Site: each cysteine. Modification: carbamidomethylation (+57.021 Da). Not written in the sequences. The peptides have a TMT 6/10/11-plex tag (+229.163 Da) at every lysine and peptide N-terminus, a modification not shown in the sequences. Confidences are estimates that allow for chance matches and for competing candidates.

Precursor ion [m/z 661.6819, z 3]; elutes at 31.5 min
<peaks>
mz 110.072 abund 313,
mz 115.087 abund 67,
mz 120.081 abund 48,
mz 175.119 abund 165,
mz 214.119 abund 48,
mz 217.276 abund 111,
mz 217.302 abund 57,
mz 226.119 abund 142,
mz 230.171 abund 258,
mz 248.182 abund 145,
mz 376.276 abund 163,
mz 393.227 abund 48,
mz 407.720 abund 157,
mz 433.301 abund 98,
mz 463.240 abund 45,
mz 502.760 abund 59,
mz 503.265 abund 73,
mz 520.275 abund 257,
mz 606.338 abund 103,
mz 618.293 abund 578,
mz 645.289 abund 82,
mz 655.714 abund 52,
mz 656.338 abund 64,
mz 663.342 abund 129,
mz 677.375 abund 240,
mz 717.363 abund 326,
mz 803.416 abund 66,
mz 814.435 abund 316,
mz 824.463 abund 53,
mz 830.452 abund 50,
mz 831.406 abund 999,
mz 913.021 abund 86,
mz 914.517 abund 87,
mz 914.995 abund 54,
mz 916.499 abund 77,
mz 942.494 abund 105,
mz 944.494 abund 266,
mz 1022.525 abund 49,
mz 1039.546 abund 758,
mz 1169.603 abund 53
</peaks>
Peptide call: DSADVNIPQHANVAFR
P(correct): 0.99
Formula: C83[13C]4H136N25[15N]O27
Monoisotopic mass: 1982.0173 Da
Precursor mass error: +3.3 ppm
Explained intensity: 80%
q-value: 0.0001
Protein: Similar to 5730420B22Rik protein (Predicted) (Txndc16, A6KDZ1)
Protein positions: 344-359
Taxon: Rattus norvegicus
Neutral mass: 1982.024 Da
Residues whose order the peaks leave open: D1-A3, N12-V13, A14-F15
Peaks accounted for:
<peaks>
mz 110.072 abund 313 (immonium H),
mz 115.087 abund 67 (n/a),
mz 120.081 abund 48 (immonium F),
mz 175.119 abund 165 (y_1),
mz 214.119 abund 48 (internal-VN),
mz 217.276 abund 111 (n/a),
mz 217.302 abund 57 (n/a),
mz 226.119 abund 142 (internal-PQ),
mz 230.171 abund 258 (intact tag),
mz 248.182 abund 145 (n/a),
mz 376.276 abund 163 (n/a),
mz 393.227 abund 48 (y_3),
mz 407.720 abund 157 (y_7^2),
mz 433.301 abund 98 (n/a),
mz 463.240 abund 45 (y_8-NH3^2),
mz 502.760 abund 59 (n/a),
mz 503.265 abund 73 (b_3),
mz 520.275 abund 257 (y_9^2),
mz 606.338 abund 103 (y_5),
mz 618.293 abund 578 (b_4),
mz 645.289 abund 82 (n/a),
mz 655.714 abund 52 (n/a),
mz 656.338 abund 64 (n/a),
mz 663.342 abund 129 (n/a),
mz 677.375 abund 240 (y_6),
mz 717.363 abund 326 (b_5),
mz 803.416 abund 66 (a_6),
mz 814.435 abund 316 (y_7),
mz 824.463 abund 53 (n/a),
mz 830.452 abund 50 (n/a),
mz 831.406 abund 999 (b_6),
mz 913.021 abund 86 (n/a),
mz 914.517 abund 87 (n/a),
mz 914.995 abund 54 (n/a),
mz 916.499 abund 77 (a_7),
mz 942.494 abund 105 (y_8),
mz 944.494 abund 266 (b_7),
mz 1022.525 abund 49 (y_9-NH3),
mz 1039.546 abund 758 (y_9),
mz 1169.603 abund 53 (b_9)
</peaks>

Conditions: organism=Rattus norvegicus. The proteins were cleaved with trypsin. MS/MS on Q Exactive HF, fragmentation by HCD.